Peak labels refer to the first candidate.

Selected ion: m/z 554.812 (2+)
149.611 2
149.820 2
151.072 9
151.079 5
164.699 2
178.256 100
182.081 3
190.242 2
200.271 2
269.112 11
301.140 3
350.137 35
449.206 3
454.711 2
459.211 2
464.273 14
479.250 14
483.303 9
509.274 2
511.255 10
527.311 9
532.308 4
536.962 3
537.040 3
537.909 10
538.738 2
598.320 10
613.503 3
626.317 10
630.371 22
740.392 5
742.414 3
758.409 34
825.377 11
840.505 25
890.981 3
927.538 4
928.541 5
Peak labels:
b8	840.51
b6	630.37
b9 2+	464.27
y4	479.25
y2	269.11
y5	626.32
b5	483.30
b9	927.54
y1	182.08
Match: GRVGIFPISY
Assignment confidence: 0.90
Modified residues: none; Theoretical neutral mass: 1107.6077 Da; Bond coverage: 4 of 9; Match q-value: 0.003; Protein match: Sorbin and SH3 domain-containing protein 2 (SORBS2, O94875); Order taken from the database: G1-I5, P7-I8

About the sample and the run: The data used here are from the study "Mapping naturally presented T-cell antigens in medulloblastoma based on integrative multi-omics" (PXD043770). Taxonomy: Homo sapiens. Tissue lysed in CHAPS buffer; HLA-I (W6/32) and HLA-II (Tü39/L243) immunoaffinity purification, TFA elution, ultrafiltration; some ZipTip C18 desalted, others direct injection; label-free DDA on Orbitrap Fusion Lumos. The sample: material: brain tumor tissue; clinical group: medulloblastoma; extract: HLA class I immunoprecipitation (W6/32). Digestion: none; peptides measured without protease treatment. For these measurements the instrument was Orbitrap Fusion Lumos and fragmentation was done by CID.